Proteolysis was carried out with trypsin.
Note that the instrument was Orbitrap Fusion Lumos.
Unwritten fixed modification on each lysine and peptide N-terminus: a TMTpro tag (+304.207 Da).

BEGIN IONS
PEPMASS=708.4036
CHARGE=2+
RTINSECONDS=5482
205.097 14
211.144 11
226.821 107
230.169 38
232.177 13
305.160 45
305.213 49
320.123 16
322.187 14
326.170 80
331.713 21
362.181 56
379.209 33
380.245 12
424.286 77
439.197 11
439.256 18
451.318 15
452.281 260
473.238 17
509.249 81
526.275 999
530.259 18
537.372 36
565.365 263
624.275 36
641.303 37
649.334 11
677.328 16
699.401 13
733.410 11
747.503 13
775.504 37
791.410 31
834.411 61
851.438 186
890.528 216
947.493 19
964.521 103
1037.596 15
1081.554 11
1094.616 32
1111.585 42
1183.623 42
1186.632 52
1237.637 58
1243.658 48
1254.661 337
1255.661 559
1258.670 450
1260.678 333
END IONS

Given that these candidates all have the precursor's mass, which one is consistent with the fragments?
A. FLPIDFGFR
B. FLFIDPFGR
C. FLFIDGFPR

A, sequence FLPIDFGFR.

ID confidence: very high
Peaks accounted for: 322.187 y2; 379.209 y3; 526.275 y4; 641.303 y5; 851.438 y7; 964.521 y8; 452.281 b1; 565.365 b2; 775.504 b4; 890.528 b5; 1037.596 b6; 1094.616 b7; 305.160 y2-NH3; 362.181 y3-NH3; 509.249 y4-NH3; 624.275 y5-NH3; 834.411 y7-NH3; 947.493 y8-NH3; 424.286 a1; 537.372 a2; 747.503 a4; 699.401 precursor-H2O^2; 205.097 internal FG; 211.144 internal LP; 320.123 internal DFG; 326.170 internal PID; 439.256 internal LPID; 473.238 internal PIDF; 530.259 internal PIDFG; 677.328 internal PIDFGF; 305.213 tag ion